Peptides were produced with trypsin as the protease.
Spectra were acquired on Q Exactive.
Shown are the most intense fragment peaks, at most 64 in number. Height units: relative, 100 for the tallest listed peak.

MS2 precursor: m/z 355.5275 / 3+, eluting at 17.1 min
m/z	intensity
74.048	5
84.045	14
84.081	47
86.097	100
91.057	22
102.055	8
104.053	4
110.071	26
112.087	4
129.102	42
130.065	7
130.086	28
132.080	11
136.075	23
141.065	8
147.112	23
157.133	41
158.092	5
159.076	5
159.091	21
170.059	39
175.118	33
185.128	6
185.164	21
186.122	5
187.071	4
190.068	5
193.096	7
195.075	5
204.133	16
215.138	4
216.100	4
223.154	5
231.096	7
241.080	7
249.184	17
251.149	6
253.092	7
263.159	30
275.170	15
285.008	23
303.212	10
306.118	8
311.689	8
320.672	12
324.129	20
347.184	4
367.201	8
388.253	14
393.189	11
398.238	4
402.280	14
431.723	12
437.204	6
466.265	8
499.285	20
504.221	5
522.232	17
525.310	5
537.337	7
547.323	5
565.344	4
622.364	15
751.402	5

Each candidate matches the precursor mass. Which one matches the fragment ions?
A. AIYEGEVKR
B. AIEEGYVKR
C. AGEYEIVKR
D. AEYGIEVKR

Candidate B, AIEEGYVKR.

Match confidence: 99%
Matched peaks: Imm-E-H2O = 84.045 | Imm-K-NH3 = 84.081 | Imm-L/I = 86.097 | Imm-E = 102.055 | Imm-R-NH3 = 112.087 | Imm-Y = 136.075 | a2 = 157.133 | y1-NH3 = 158.092 | y1 = 175.118 | b2 = 185.128 | y2 = 303.212 | y5^2 = 311.689 | y6-H2O^2 = 367.201 | y3 = 402.280 | y7-H2O^2 = 431.723 | y4 = 565.344 | y5 = 622.364 | y6 = 751.402